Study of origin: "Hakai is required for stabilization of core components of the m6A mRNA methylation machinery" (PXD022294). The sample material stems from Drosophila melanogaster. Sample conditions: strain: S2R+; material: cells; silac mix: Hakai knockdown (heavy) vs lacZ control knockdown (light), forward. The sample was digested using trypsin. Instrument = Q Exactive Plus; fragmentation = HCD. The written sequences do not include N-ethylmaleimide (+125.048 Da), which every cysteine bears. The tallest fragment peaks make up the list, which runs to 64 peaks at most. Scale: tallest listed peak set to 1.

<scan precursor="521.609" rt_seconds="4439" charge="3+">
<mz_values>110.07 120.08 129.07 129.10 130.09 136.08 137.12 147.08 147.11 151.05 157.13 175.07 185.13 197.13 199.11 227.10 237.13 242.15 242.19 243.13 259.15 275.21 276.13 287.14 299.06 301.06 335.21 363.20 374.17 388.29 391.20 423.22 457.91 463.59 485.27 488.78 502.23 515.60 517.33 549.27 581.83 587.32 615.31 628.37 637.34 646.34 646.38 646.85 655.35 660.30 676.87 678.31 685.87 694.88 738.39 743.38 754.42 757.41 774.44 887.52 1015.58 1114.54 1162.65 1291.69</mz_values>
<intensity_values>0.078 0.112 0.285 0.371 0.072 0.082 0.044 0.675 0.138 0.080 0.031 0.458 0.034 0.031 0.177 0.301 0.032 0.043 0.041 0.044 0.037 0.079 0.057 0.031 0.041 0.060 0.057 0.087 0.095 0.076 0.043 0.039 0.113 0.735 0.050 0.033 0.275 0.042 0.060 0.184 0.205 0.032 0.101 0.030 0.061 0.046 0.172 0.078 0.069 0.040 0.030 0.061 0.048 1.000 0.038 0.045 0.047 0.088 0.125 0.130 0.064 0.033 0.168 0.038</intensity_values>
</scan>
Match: SSPEFQLQEELKK
Estimated confidence: 0.99
Modifications: none
Elemental formula: C69H111N17O24
Calculated monoisotopic mass: 1561.7988 Da
Intensity explained: 77%
Bonds covered: 12 of 12
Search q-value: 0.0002
Measured neutral mass: 1561.805 Da
Residues whose order the peaks leave open: none
Peak assignments: 694.88 [y11++], 463.59 [y11+++], 147.08 [a2], 175.07 [b2], 129.10 [y1-H2O], 227.10 [internal-PE], 502.23 [internal-PEFQ], 581.83 [y9++], 199.11 [internal-PE-CO], 646.38 [y5], 1162.65 [y9], 147.11 [y1], 887.52 [y7], 774.44 [y6], 120.08 [imm. F], 615.31 [internal-PEFQL], 374.17 [internal-PEF], 757.41 [y6-NH3], 275.21 [y2], 388.29 [y3], 130.09 [y1-NH3], 1015.58 [y8], 637.34 [y10-H2O++], 517.33 [y4], 276.13 [internal-FQ], 685.87 [y11-H2O++], 646.34 [y10++], 743.38 [internal-PEFQLQ], 243.13 [internal-EL], 242.15 [internal-QL], 515.60 [parent-H2O+++], 242.19 [internal-LK], 1291.69 [y10], 738.39 [y12++], 628.37 [y5-H2O]